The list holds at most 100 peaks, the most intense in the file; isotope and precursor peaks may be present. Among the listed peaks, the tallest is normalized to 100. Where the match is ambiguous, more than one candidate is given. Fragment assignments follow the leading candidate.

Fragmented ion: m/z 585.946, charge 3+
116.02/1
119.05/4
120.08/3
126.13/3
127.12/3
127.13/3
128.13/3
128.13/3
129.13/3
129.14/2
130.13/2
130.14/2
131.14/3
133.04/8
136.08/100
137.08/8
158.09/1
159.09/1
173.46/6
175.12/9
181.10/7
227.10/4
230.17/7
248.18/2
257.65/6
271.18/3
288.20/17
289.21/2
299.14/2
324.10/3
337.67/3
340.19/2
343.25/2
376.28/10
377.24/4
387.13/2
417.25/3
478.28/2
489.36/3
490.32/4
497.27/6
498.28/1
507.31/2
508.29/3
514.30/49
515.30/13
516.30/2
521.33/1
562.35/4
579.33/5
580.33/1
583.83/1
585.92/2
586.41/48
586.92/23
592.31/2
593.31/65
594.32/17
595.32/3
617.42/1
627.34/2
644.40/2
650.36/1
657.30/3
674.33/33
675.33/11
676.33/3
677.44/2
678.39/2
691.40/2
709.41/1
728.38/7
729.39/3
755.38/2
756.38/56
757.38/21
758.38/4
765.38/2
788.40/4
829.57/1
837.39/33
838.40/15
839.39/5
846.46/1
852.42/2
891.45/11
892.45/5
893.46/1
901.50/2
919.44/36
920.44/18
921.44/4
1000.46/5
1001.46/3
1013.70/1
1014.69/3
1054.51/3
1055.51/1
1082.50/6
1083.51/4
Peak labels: imm F at 120.08 | reporter ion at 126.13 | reporter ion at 127.12 | reporter ion at 127.13 | reporter ion at 128.13 | reporter ion at 128.13 | reporter ion at 129.13 | reporter ion at 129.14 | reporter ion at 130.13 | reporter ion at 130.14 | reporter ion at 131.14 | imm C(cam) at 133.04 | imm Y at 136.08 | imm Y 13C at 137.08 | y1-NH3+ at 158.09 | y1+ at 175.12 | int PE at 227.10 | tag ion at 230.17 | y4++ at 257.65 | y2-NH3+ at 271.18 | y2+ at 288.20 | y2+ 13C at 289.21 | int YC[+57.0215] at 324.10 | y5++ at 337.67 | int PEL at 340.19 | b1+ at 377.24 | int C[+57.0215]PE at 387.13 | y3+ at 417.25 | b2+ at 478.28 | y4-NH3+ at 497.27 | y4-NH3+ 13C at 498.28 | y4+ at 514.30 | y4+ 13C at 515.30 | y4+ 13C2 at 516.30 | b3+ at 593.31 | b3+ 13C at 594.32 | b3+ 13C2 at 595.32 | y5-NH3+ at 657.30 | y5+ at 674.33 | y5+ 13C at 675.33 | y5+ 13C2 at 676.33 | a4+ at 728.38 | a4+ 13C at 729.39 | b4+ at 756.38 | b4+ 13C at 757.38 | b4+ 13C2 at 758.38 | y6+ at 837.39 | y6+ 13C at 838.40 | y6+ 13C2 at 839.39 | a5+ at 891.45 | a5+ 13C at 892.45 | a5+ 13C2 at 893.46 | b5+ at 919.44 | b5+ 13C at 920.44 | b5+ 13C2 at 921.44 | y7+ at 1000.46 | y7+ 13C at 1001.46 | a6+ at 1054.51 | a6+ 13C at 1055.51 | b6+ at 1082.50 | b6+ 13C at 1083.51
Possible sequences:
1) [+229.1629]-FTDYYYC[+57.0215]PELR, probability 0.99
Calculated monoisotopic mass: 1754.8177 Da | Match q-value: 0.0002 | Protein's organism: Homo sapiens | Measured neutral mass: 1754.816 Da | Order not shown by the fragments: none

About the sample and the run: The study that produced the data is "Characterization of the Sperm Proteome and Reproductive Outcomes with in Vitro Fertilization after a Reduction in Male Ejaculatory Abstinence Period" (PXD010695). The material is from Homo sapiens. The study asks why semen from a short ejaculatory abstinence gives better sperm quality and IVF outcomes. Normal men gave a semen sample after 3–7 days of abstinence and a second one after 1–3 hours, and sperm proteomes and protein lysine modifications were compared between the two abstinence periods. Protease: trypsin. For these measurements the instrument was Orbitrap Fusion and fragmentation was done by HCD.